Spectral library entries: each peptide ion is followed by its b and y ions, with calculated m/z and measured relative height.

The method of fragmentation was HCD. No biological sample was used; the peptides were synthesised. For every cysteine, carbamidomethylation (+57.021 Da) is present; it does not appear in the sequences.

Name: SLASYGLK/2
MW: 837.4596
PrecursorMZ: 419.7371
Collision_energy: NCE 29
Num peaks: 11
147.113 5 y1
201.123 24 b2
260.197 4 y2
272.160 2 b3
317.218 9 y3
319.679 1 y6++
376.221 1 y7++
480.282 10 y4
567.314 18 y5
638.351 100 y6
751.435 3 y7

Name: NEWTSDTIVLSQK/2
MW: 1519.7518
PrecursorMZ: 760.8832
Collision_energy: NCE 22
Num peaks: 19
147.113 4 y1
244.093 64 b2
275.171 4 y2
362.203 40 y3
430.172 46 b3
475.287 26 y4
531.220 23 b4
574.356 17 y5
639.340 37 y11++
687.440 7 y6
733.279 3 b6
788.488 12 y7
903.515 17 y8
947.411 3 b8
990.547 57 y9
1046.479 4 b9
1091.594 100 y10
1159.563 4 b10
1277.674 78 y11

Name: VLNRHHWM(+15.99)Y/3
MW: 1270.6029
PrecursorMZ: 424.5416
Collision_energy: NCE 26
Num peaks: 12
182.081 59 y1
213.160 7 b2
329.117 6 y2
379.214 20 b6++
472.254 44 b7++
515.196 6 y3
530.232 42 y7++
545.772 100 b8++
586.775 91 y8++
620.363 13 b5
652.255 4 y4
757.422 13 b6

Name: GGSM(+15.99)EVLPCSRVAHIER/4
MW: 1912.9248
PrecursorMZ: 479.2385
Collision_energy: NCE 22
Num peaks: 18
115.050 3 b2
175.119 4 y1
202.082 7 b3
349.118 6 b4
408.880 62 y10+++
417.246 6 y3
446.575 43 y11+++
478.160 8 b5
484.275 4 y8++
522.612 23 y13+++
537.597 59 b15+++
564.291 7 y9++
571.624 18 y14+++
577.229 19 b6
600.635 22 y15+++
612.817 100 y10++
669.359 14 y11++
690.313 6 b7